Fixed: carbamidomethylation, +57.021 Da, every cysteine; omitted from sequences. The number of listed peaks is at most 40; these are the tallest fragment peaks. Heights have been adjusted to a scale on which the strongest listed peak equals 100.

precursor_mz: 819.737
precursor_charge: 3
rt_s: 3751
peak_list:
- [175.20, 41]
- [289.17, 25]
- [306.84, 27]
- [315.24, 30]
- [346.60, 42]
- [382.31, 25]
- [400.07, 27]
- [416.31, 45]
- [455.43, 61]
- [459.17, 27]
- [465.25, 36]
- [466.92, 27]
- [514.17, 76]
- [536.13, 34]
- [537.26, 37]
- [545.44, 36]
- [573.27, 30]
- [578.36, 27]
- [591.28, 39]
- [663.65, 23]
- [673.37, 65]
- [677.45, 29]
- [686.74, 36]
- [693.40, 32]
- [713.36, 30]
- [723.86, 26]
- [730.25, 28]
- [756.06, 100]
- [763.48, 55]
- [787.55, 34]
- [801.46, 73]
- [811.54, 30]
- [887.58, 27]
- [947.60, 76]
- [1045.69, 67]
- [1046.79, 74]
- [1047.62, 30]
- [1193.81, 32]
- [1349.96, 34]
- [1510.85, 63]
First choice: HNINVNAIAPGYM(+15.99)ATNNTQ(+0.98)QLR
Posterior probability: 55%
Other contenders: HNINVNAIAPGYM(+15.99)ATNN(+0.98)TQQLR [10%]; HNINVNAIAPGYM(+15.99)ATN(+0.98)NTQQLR [10%]; HNINVNAIAPGYM(+15.99)ATNNTQQ(+0.98)LR [5%]; none of these [20%]
The peaks do not settle the modification site.
Peaks accounted for under the best match:
175.20  y1
382.31  b7++
416.31  y3
545.44  y4
578.36  b5
756.06  y13++
763.48  b7
947.60  b9
1046.79  y9 or y19++
1193.81  y10
1510.85  y13

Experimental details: Cleaved with trypsin. How were the ions fragmented? By HCD. Expect fragment mass errors of up to 0.5 m/z.